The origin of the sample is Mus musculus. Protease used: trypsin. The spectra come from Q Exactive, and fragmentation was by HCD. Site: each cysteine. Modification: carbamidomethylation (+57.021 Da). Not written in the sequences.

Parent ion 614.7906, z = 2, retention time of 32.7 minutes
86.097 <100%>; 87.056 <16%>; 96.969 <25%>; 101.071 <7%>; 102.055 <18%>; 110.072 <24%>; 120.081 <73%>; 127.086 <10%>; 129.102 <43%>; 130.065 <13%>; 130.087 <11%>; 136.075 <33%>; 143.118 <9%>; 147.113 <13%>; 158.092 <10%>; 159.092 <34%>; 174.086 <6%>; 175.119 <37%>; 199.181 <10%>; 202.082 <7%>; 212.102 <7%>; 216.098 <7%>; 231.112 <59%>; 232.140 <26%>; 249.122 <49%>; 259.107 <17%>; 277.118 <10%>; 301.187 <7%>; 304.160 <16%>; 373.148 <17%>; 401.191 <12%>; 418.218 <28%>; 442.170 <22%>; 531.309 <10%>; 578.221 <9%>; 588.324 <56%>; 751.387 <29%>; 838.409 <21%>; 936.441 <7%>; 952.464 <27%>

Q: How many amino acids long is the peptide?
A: Residues: 10.

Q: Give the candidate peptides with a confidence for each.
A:
1. EFNSYGLWGR, 99%

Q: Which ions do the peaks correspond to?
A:
imm(L/I) 86.097
imm(N) 87.056
a1 102.055
imm(F) 120.081
imm(Y) 136.075
y1-NH3 158.092
imm(W) 159.092
internal NS-CO 174.086
y1 175.119
internal NS 202.082
y2 232.140
a2 249.122
b2-H2O 259.107
b2 277.118
b3-H2O 373.148
y3-NH3 401.191
y3 418.218
y5 588.324
y6 751.387
y8 952.464

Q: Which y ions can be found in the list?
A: y1, y2, y3, y5, y6 and y8.

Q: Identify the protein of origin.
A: Solute carrier family 25, member 53 (Slc25a53, A2AF28), residues 200 to 209.

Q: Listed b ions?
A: b2.

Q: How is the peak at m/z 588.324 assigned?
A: The peak at m/z 588.324 comes from y5, that is, the last 5 residues (GLWGR), charge 1+.